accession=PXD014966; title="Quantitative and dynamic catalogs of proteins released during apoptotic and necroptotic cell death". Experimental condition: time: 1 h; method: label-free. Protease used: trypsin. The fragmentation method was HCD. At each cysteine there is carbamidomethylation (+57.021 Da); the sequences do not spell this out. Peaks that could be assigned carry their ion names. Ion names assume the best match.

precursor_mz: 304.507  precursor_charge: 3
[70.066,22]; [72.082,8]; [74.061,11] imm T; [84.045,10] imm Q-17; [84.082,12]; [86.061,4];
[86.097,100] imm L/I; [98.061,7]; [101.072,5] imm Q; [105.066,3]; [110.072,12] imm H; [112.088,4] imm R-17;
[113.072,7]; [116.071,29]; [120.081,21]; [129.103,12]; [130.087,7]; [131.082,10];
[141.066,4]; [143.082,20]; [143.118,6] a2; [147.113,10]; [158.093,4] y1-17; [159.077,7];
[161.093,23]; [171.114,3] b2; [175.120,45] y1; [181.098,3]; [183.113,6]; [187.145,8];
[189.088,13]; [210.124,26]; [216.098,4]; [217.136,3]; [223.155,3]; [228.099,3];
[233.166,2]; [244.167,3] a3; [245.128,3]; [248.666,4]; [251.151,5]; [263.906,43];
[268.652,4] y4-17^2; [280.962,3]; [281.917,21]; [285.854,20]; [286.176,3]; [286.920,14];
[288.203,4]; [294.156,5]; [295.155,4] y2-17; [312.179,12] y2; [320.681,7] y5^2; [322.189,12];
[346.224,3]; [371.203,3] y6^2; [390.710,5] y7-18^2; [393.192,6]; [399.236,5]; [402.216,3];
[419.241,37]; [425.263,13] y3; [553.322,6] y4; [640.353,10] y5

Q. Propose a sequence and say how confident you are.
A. LGTSQLHR (prob. 95%)